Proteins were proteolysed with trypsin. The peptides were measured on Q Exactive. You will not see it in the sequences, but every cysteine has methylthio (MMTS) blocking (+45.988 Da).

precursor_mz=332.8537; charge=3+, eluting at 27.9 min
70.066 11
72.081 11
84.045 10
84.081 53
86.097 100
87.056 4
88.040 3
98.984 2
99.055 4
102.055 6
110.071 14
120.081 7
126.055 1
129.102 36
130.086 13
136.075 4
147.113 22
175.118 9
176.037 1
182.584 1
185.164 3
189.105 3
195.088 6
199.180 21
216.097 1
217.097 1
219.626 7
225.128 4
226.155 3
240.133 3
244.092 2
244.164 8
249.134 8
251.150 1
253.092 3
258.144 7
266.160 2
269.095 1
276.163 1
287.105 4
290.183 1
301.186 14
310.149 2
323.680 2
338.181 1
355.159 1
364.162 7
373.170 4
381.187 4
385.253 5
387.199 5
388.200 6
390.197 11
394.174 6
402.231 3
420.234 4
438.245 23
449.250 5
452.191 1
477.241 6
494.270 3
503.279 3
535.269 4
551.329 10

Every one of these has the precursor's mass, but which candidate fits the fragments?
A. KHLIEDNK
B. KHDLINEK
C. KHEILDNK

KHDLINEK, choice B. The counts of b and y ions that match are 2 for A, 6 for B and 2 for C.

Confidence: confident
Assigned peaks: 147.113 = y1, 390.197 = y3, 503.279 = y4, 266.160 = b2, 381.187 = b3, 494.270 = b4, 129.102 = y1-H2O, 130.086 = y1-NH3, 258.144 = y2-H2O, 373.170 = y3-NH3, 249.134 = b2-NH3, 364.162 = b3-NH3, 182.584 = b3-NH3++, 477.241 = b4-NH3, 84.045 = E-H2O immonium, 84.081 = K-NH3 immonium, 86.097 = L/I immonium, 87.056 = N immonium, 88.040 = D immonium, 102.055 = E immonium, 110.071 = H immonium